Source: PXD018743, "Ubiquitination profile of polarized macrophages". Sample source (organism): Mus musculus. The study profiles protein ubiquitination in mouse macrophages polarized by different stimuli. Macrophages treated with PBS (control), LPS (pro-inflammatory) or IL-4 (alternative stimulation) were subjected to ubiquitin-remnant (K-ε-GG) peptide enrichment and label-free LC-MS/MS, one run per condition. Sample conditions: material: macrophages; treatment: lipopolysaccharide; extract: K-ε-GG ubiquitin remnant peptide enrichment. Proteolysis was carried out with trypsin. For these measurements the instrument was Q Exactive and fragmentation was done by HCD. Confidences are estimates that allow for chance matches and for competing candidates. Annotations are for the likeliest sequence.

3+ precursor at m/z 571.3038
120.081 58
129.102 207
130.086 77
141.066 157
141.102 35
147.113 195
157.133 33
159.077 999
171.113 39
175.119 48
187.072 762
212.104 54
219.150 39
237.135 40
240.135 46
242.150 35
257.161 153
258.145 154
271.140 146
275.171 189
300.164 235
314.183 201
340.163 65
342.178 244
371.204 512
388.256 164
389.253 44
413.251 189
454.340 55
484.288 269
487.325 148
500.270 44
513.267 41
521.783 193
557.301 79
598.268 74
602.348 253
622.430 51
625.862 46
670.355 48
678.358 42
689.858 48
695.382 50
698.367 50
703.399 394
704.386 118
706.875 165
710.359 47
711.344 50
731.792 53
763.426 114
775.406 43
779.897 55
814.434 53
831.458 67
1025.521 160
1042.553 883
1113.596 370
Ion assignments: 129.102 = y1-H2O | 130.086 = y1-NH3 | 147.113 = y1 | 159.077 = a2 | 171.113 = LG internal | 187.072 = b2 | 212.104 = PN internal | 242.150 = LQ internal | 257.161 = y2-H2O | 258.145 = y2-NH3 | 275.171 = y2 | 300.164 = b5++ | 314.183 = K(+114.04)A internal | 340.163 = PNQ internal | 371.204 = GK(+114.04)A internal | 388.256 = y3 | 413.251 = LGK(+114.04) internal | 484.288 = ALGK(+114.04) internal | 487.325 = y4 | 513.267 = y9-NH3++ | 521.783 = y9++ | 557.301 = y10++ | 602.348 = y5 | 670.355 = b6 | 678.358 = y11++ | 698.367 = y12-NH3++ | 703.399 = y6 | 706.875 = y12++ | 710.359 = b13-H2O++ | 763.426 = y13++ | 814.434 = y7-NH3 | 831.458 = y7 | 1025.521 = y9-NH3 | 1042.553 = y9 | 1113.596 = y10
Top hit: DALGK(+114.04)APNQTDVLQK
Conf.: firm
Modified residues: a diglycine remnant of ubiquitin on K5 | Elemental formula: C72H122N22O26 | Calculated mass: 1710.8901 Da | Precursor mass error: -0.3 ppm | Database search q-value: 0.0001 | Precursor neutral mass: 1710.890 Da